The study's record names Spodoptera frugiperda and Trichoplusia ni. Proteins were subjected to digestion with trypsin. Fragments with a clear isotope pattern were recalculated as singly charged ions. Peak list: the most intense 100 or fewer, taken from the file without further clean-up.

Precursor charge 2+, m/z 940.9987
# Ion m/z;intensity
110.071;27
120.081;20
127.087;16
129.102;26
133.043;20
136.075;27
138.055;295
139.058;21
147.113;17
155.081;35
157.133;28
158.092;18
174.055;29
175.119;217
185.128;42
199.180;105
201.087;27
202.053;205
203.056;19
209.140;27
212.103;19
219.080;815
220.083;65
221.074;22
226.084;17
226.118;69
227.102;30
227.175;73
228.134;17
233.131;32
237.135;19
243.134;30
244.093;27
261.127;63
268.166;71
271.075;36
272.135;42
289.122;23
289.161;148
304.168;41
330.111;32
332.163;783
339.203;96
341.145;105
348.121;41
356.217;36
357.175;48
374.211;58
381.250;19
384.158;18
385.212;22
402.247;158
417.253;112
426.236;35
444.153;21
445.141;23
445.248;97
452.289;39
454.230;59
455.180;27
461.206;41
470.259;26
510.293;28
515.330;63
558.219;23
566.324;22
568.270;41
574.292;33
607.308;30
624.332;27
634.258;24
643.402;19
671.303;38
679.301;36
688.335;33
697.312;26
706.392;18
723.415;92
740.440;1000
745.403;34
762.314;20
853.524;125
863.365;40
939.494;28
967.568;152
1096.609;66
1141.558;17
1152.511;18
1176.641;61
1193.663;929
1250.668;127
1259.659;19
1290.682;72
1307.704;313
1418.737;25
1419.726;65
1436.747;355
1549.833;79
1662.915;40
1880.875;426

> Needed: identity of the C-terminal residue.
Arginine (R)

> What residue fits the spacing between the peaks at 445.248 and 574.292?
The spacing of 129.044 matches glutamate (E), whose residue mass is 129.043.

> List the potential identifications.
1) AM[Oxidation]LIENPENIPQIINR, 99%

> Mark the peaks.
mz,ion
740.440,y6
1193.663,y10
219.080,b2
332.163,b3
1436.747,y12
1307.704,y11
175.119,y1
402.247,y3
967.568,y8
289.161,y2
853.524,y7
417.253,a4
341.145,int(ENP)
199.180,int(LI-CO)
445.248,b4
339.203,int(IPQ)
723.415,y6-NH3
1549.833,y13
227.175,int(LI)
1290.682,y11-NH3
268.166,b3-CH4SO
226.118,int(PQ)
1096.609,y9
1419.726,y12-NH3
220.083,b2 iso1
515.330,y4
261.127,int(M[Oxidation]L)
1176.641,y10-NH3
454.230,int(IENP)
374.211,int(M[Oxidation]LI)
357.175,int(IEN)
272.135,y2-NH3
304.168,a3
1662.915,y14
452.289,int(IPQI)
671.303,b6-NH3
356.217,int(LIE)
155.081,b2-CH4SO
574.292,b5
688.335,b6
233.131,int(M[Oxidation]L-CO)
243.134,int(IE)
227.102,int(PE)
510.293,b5-CH4SO
244.093,int(EN)
624.332,b6-CH4SO
470.259,int(LIEN)
1418.737,y12-H2O
381.250,b4-CH4SO
212.103,int(NP)
158.092,y1-NH3
228.134,int(NI)
1141.558,b10
226.084,int(EN-H2O)

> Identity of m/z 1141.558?
Ion b10 is the peak at m/z 1141.558: the first 10 residues (AMLIENPENI), charge 1+.

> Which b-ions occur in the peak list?
b2, b3, b4, b5, b6 and b10.

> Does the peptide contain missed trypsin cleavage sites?
Zero missed sites.

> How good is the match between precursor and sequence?
With a calculated m/z of 940.9986, the error comes to +0.1 ppm.